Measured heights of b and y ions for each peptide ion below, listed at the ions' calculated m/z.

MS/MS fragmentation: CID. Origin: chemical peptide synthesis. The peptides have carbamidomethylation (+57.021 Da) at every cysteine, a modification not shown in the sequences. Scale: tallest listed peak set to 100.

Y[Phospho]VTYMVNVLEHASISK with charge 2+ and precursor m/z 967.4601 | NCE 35
343.105	7 <b2+>
347.229	4 <y3+>
434.261	10 <y4+>
442.745	3 <y8++>
444.153	23 <b3+>
492.280	1 <y9++>
505.298	11 <y5+>
549.301	1 <y10++>
598.835	6 <y11++>
607.216	20 <b4+>
642.357	24 <y6+>
664.356	7 <y12++>
715.315	4 <b11++>
738.257	27 <b5+>
745.887	50 <y13++>
750.833	6 <b12++>
771.400	42 <y7+>
794.349	4 <b13++>
796.411	98 <y14++>
837.325	19 <b6+>
845.945	17 <y15++>
850.891	14 <b14++>
884.484	81 <y8+>
894.407	9 <b15++>
951.368	29 <b7+>
983.552	21 <y9+>
1050.437	35 <b8+>
1097.595	100 <y10+>
1163.521	15 <b9+>
1196.663	74 <y11+>
1292.563	9 <b10+>
1327.704	73 <y12+>
1429.622	15 <b11+>
1490.767	15 <y13+>
1500.659	24 <b12+>
1587.691	4 <b13+>
1591.815	4 <y14+>
1690.883	3 <y15+>
1700.775	14 <b14+>
1787.807	5 <b15+>

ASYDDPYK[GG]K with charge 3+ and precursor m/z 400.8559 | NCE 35
147.113	1 <y1+>
159.076	13 <b2+>
325.187	81 <y4++>
382.701	5 <y5++>
389.251	11 <y2+>
437.167	2 <b4+>
440.214	12 <y6++>
521.746	100 <y7++>
527.727	1 <b8++>
552.314	18 <y3+>
565.262	23 <y8++>
649.367	8 <y4+>
764.394	3 <y5+>

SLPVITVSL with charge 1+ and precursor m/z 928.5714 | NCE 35
397.245	9 <b4+>
510.329	38 <b5+>
532.334	16 <y5+>
611.376	22 <b6+>
710.445	100 <b7+>
728.455	75 <y7+>
797.477	75 <b8+>
841.539	3 <y8+>

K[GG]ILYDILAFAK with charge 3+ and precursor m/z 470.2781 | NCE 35
147.113	1 <y1+>
178.618	2 <b2++>
218.150	2 <y2+>
275.173	27 <y5++>
316.692	2 <b4++>
331.715	20 <y6++>
356.229	6 <b2+>
365.218	20 <y3+>
374.205	13 <b5++>
389.229	6 <y7++>
430.747	71 <b6++>
436.255	83 <y4+>
487.289	45 <b7++>
522.808	13 <b8++>
527.303	3 <y9++>
549.340	100 <y5+>
583.845	2 <y10++>
596.342	3 <b9++>
631.861	2 <b10++>
632.377	7 <b4+>
662.424	10 <y6+>
747.404	46 <b5+>
777.451	3 <y7+>
860.488	29 <b6+>